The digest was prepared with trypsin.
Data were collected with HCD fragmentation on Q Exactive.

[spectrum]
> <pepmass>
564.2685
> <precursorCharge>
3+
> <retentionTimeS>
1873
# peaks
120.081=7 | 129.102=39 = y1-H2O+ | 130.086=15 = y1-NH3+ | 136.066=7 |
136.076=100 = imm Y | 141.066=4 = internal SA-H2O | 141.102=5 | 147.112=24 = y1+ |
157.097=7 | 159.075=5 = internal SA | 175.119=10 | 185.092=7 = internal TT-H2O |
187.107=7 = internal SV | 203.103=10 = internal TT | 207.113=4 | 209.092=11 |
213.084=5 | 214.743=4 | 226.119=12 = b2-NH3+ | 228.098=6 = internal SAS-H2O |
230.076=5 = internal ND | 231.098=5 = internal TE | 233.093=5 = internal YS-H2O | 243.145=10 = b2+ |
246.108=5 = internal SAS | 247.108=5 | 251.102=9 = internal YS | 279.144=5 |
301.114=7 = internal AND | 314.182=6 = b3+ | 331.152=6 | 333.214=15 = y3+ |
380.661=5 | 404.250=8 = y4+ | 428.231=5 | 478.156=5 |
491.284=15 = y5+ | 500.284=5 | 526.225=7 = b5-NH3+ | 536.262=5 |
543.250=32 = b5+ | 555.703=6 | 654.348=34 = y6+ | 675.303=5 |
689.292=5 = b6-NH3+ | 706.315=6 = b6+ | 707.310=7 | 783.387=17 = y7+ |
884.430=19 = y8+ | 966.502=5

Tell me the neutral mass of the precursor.
First m/z − 1.00728, then × 3: 1689.784 Da.

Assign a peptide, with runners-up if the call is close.
NKANDYTTEYSASVK
Certainty: high
Competing matches: none in contention

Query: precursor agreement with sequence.
Compared with the calculated m/z (564.2688), the error amounts to -0.5 ppm.

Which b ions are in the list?
b2, b3, b5 and b6.

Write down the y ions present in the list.
y1, y3, y4, y5, y6, y7 and y8.

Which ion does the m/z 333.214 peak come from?
It is y3+ at m/z 333.214: the last 3 residues (SVK), charge 1+.